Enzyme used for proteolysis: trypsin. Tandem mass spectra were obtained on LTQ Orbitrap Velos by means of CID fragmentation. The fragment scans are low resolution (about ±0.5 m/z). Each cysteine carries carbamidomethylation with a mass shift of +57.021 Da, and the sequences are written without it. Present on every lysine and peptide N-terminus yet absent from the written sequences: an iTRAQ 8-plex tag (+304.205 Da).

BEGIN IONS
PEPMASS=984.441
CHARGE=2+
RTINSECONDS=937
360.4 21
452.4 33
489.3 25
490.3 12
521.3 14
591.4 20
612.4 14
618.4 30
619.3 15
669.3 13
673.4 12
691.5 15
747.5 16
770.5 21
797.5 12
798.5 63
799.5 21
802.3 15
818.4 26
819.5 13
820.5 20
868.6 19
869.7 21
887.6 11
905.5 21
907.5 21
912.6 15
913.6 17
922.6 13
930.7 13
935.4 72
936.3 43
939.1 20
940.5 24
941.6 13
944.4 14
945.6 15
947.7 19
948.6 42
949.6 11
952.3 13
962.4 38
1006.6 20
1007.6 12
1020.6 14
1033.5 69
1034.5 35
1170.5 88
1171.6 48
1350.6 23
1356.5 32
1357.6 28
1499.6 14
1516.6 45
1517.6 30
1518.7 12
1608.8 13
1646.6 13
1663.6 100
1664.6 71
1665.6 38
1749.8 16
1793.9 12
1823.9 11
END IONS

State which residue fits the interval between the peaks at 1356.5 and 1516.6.
That is a gap of 160.1, so it matches cysteine (C) with carbamidomethylation (residue mass 160.0).

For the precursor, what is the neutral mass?
It comes to 1966.867 Da, via (m/z − 1.00728) × 2.

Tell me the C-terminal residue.
Arginine, R.

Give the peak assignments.
360.4 -> y3 | 452.4 -> b1 | 489.3 -> y4 | 612.4 -> b2 | 618.4 -> y5 | 619.3 -> y5+i | 669.3 -> b3 | 747.5 -> y6 | 770.5 -> a4 | 798.5 -> b4 | 799.5 -> b4+i | 818.4 -> y7 | 819.5 -> y7+i | 905.5 -> y8 | 907.5 -> a5 | 935.4 -> b5 | 936.3 -> b5+i | 944.4 -> y9-H2O | 962.4 -> y9 | 1006.6 -> b6 | 1007.6 -> b6+i | 1033.5 -> y10 | 1034.5 -> y10+i | 1170.5 -> y11 | 1171.6 -> y11+i | 1350.6 -> b10 | 1356.5 -> y13 | 1357.6 -> y13+i | 1499.6 -> y14-NH3 | 1516.6 -> y14 | 1517.6 -> y14+i | 1608.8 -> b12 | 1793.9 -> b14

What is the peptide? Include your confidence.
FCGEHAGSAEEENAR
Probability: 99%
Alternatives: none close

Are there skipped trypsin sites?
Zero.

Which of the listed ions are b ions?
b1, b2, b3, b4, b5, b6, b10, b12 and b14.